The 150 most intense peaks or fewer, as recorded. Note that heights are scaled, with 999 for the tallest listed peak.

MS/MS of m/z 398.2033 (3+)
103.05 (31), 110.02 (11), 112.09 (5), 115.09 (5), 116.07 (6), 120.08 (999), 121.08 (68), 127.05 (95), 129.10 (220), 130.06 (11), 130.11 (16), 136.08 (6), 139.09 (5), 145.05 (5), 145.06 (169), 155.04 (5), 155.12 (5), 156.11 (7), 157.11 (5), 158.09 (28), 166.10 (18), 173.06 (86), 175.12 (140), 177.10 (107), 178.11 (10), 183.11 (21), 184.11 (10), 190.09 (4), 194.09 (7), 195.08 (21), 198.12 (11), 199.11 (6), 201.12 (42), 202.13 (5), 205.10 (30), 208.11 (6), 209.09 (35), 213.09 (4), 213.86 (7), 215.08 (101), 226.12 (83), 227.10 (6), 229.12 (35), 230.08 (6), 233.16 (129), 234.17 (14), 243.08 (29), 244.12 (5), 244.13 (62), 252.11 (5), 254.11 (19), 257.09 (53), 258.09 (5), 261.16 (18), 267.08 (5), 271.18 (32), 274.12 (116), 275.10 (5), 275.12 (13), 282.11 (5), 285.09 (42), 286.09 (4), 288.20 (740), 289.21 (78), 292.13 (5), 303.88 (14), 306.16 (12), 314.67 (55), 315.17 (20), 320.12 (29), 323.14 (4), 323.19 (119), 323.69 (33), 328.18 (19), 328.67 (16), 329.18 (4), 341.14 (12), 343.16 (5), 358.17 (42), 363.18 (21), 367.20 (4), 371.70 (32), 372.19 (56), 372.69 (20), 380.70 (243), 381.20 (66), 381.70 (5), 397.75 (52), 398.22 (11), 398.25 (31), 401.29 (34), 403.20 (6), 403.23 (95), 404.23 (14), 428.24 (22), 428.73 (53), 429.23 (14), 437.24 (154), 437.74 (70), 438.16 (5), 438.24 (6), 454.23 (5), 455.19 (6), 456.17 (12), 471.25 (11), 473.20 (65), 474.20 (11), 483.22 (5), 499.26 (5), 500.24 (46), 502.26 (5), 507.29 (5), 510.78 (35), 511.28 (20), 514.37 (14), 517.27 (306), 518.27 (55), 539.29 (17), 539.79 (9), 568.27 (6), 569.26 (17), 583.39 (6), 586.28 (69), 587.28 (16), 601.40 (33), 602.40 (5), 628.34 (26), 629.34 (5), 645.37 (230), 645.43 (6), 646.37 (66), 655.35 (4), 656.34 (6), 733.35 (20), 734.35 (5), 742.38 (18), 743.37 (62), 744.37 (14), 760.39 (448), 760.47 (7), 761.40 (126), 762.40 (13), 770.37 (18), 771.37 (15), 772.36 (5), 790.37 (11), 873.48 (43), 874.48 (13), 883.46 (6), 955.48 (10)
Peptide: DGFIDKNDLR
Estimated confidence: secure, 99%
Modifications: none; Calculated monoisotopic mass: 1191.5884 Da; Explained intensity: 78%; Backbone bonds with an ion: 9 of 9; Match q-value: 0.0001; Source protein: Myosin regulatory light chain 2, ventricular/cardiac muscle isoform (MYL2, P10916); Location: 41-50; Species: Homo sapiens
Peak identities: 175.12 y1 +R, 288.20 y2 +L, 403.23 y3 +D, 517.27 y4 +N, 645.37 y5 +K, 323.19 y5²⁺, 760.39 y6 +D, 380.70 y6²⁺, 873.48 y7 +I, 437.24 y7²⁺, 510.78 y8²⁺ +F, 539.29 y9²⁺ +G, 173.06 b2 +DG, 320.12 b3 +F, 790.37 b7, 157.11 y1-H2O, 158.09 y1-NH3, 271.18 y2-NH3, 499.26 y4-H2O, 500.24 y4-NH3, 628.34 y5-NH3, 314.67 y5-NH3²⁺, 742.38 y6-H2O, 743.37 y6-NH3, 371.70 y6-H2O²⁺, 372.19 y6-NH3²⁺, 428.24 y7-H2O²⁺, 428.73 y7-NH3²⁺, 502.26 y8-NH3²⁺, 155.04 b2-H2O, 772.36 b7-H2O, 145.06 a2, 292.13 a3, 177.10 int GF-CO, 201.12 int ID-CO, 205.10 int GF, 229.12 int ID, 230.08 int ND, 233.16 int FI-CO, 244.13 int DK, 261.16 int FI, 343.16 int NDL, 358.17 int DKN, 471.25 int IDKN, 473.20 int DKND, 112.09 imm(R-NH3), 120.08 imm(F), 121.08 imm(F) iso1, 178.11 int GF-CO iso1, 202.13 int ID-CO iso1, 234.17 int FI-CO iso1, 289.21 y2 iso1, 315.17 y5-NH3²⁺ iso1, 323.69 y5²⁺ iso1, 372.69 y6-NH3²⁺ iso1, 381.20 y6²⁺ iso1, 381.70 y6²⁺ iso2, 404.23 y3 iso1, 429.23 y7-NH3²⁺ iso1, 437.74 y7²⁺ iso1, 438.24 y7²⁺ iso2, 474.20 int DKND iso1, 511.28 y8²⁺ iso1, 518.27 y4 iso1, 539.79 y9²⁺ iso1, 629.34 y5-NH3 iso1, 646.37 y5 iso1, 744.37 y6-NH3 iso1, 761.40 y6 iso1, 762.40 y6 iso2, 874.48 y7 iso1

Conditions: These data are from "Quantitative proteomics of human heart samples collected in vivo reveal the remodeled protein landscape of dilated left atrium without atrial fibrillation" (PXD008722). Sample from Homo sapiens. Conditions of this sample: material: right atrium biopsy; clinical group: mitral valve regurgitation; fraction: 4. Protease: trypsin. The instrument was Q Exactive, and the fragmentation method was HCD.